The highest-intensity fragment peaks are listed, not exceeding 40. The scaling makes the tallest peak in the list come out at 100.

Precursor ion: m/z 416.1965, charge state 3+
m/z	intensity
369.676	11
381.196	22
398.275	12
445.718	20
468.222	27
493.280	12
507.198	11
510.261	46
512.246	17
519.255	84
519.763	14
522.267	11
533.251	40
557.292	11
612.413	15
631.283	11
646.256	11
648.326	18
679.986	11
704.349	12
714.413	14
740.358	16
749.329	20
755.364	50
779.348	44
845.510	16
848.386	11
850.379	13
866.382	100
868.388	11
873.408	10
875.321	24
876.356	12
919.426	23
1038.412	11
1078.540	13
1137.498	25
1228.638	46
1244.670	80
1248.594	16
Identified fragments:
| m/z | ion |
|---|---|
| 779.348 | y5 |
| 866.382 | y6 +S |
| 381.196 | b3 +RSH |
| 468.222 | b4 +S |
| 755.364 | b6 +MR |
| 533.251 | b8^2 +YF |
| 631.283 | y4-NH3 |
| 848.386 | y6-H2O |
| 369.676 | b6-NH3^2 |
Hits:
1) RSHSMRYFY - 99%
PTMs: none
Molecular formula: C56H79N17O14S
Share of listed intensity explained: 33%
Bond coverage: 4 of 8
Protein: Putative HLA class I histocompatibility antigen, alpha chain H (HLA-H, P01893)
Organism: Homo sapiens
Neutral mass: 1245.568 Da

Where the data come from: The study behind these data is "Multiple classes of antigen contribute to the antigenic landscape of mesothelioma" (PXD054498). The sample was taken from Homo sapiens. Proteolytic digestion was not part of the sample preparation. Note that the instrument was Bruker Daltonics timsTOF series.